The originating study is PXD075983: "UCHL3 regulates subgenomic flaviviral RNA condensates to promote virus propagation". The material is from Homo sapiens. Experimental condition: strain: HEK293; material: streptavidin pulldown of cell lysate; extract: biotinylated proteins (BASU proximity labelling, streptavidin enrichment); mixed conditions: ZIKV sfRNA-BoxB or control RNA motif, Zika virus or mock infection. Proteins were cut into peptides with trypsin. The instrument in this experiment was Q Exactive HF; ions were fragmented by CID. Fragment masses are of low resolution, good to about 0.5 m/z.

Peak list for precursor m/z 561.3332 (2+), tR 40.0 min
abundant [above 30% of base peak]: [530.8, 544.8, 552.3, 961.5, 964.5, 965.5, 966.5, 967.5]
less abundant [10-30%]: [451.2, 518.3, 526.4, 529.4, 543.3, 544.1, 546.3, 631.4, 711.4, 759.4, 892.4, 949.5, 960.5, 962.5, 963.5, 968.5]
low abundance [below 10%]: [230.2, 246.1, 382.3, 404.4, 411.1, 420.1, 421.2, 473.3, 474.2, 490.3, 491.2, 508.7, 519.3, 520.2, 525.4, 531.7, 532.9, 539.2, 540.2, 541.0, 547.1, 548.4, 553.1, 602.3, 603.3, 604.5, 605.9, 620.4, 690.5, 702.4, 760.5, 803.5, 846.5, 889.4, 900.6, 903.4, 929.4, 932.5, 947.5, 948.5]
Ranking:
1. (+304.21)-GGVIQSTR | 90%
Formula: C41[13C]7H85N13[15N]2O15
Theoretical neutral mass: 1120.6525 Da
Backbone bonds with an ion: 5 of 7
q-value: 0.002
From protein: Mitotic deacetylase-associated SANT domain protein (MIDEAS, Q6PJG2)
Position in protein: 448-455
Species: Homo sapiens
Ion assignments: y4²⁺ = 246.1, b3 = 518.3, b4 = 631.4, b5 = 759.4, b6 = 846.5, b7 = 947.5, y4-H2O = 473.3, y4-NH3 = 474.2, b7-H2O = 929.4, a3 = 490.3, parent-H2O²⁺ = 552.3, b3 isotope = 519.3, b7 isotope = 948.5